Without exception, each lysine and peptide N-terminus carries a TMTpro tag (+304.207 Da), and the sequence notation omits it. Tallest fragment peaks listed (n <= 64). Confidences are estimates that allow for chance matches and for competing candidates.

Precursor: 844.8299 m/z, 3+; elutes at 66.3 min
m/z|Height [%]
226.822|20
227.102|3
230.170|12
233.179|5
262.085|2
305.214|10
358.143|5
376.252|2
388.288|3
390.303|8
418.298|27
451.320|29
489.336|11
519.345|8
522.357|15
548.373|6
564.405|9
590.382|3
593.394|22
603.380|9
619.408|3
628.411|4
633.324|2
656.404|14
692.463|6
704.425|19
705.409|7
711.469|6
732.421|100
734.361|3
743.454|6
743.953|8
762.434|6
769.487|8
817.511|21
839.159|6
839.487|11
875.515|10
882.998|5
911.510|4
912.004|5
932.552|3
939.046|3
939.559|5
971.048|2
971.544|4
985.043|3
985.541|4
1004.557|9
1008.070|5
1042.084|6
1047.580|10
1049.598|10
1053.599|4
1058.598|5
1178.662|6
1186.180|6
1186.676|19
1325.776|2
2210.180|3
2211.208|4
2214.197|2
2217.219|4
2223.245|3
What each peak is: 451.320 y1 +K, 564.405 y2 +L, 711.469 y3 +F, 939.559 y5 +NN, 1053.599 y6 +N, 743.454 y7^2 +K, 939.046 y10^2 +IYD, 418.298 b1 +L, 519.345 b2 +T, 656.404 b3 +H, 769.487 b4 +I, 932.552 b5 +Y, 1047.580 b6 +D, 911.510 b10^2, 985.043 b11^2 +F, 390.303 a1, 628.411 a3, 839.159 precursor-NH3^3, 305.214 intact tag, 743.953 y7^2 13C, 839.487 precursor-NH3^3 13C, 912.004 b10^2 13C, 985.541 b11^2 13C
Likeliest peptide: LTHIYDKNNNFLK
Match probability: 99%
Mods: only the fixed ones
Chemical formula: C98[13C]21H189N23[15N]6O30
Error: -0.1 ppm
From protein: Similar to cell wall-associated protein wapA (Bd0109, Q6MRH5)
Protein's organism: Bdellovibrio bacteriovorus
Residues the ladder does not order: none

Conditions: The material is from Bdellovibrio bacteriovorus HD100. Sample conditions: strain: HD100 and K-12 MG1655; material: cell pellet; genotype: wild type; medium: Ca/HEPES buffer. Enzyme: trypsin. The data come from Orbitrap Fusion Lumos.